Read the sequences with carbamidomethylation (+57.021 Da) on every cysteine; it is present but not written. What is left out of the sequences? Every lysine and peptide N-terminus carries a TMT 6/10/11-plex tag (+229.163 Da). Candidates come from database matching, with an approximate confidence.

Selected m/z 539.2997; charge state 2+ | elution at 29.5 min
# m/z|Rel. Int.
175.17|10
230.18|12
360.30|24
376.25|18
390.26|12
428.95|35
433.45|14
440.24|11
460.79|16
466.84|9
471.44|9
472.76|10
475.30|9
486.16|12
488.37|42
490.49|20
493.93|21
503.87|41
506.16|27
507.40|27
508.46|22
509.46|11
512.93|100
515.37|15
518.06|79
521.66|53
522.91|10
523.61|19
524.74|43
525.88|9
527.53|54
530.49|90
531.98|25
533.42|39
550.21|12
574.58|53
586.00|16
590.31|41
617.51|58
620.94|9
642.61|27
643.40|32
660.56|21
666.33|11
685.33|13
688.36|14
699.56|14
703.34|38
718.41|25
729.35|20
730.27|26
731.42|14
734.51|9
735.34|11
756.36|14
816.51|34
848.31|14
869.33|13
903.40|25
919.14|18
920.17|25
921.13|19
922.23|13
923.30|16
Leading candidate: CAELLSR (confidence 0.99)
Formula: C42[13C]4H81N12[15N]O14S; Explained intensity: 22%; Source protein: tRNA-dihydrouridine(47) synthase [NAD(P)(+)]-like (DUS3L, Q96G46); Protein positions: 377-383; Organism: Homo sapiens; Precursor neutral mass: 1076.585 Da
Ions assigned: y1 = 175.17, b1 = 390.26, y4 = 488.37, precursor-H2O++ = 530.49, b3 = 590.31, y5 = 617.51, b4-H2O = 685.33, y6 = 688.36, b4 = 703.34, b5 = 816.51

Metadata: Organism(s): Homo sapiens. The sample: run type: fraction series; material: hiPSC-derived pancreatic endocrine cells and adult pancreatic islets (mixed in TMT pool); extract: basic pH reversed-phase peptide fraction. enzyme=trypsin. Spectra were recorded on Orbitrap Fusion using CID fragmentation. Fragment masses are of low resolution, good to about 0.5 m/z.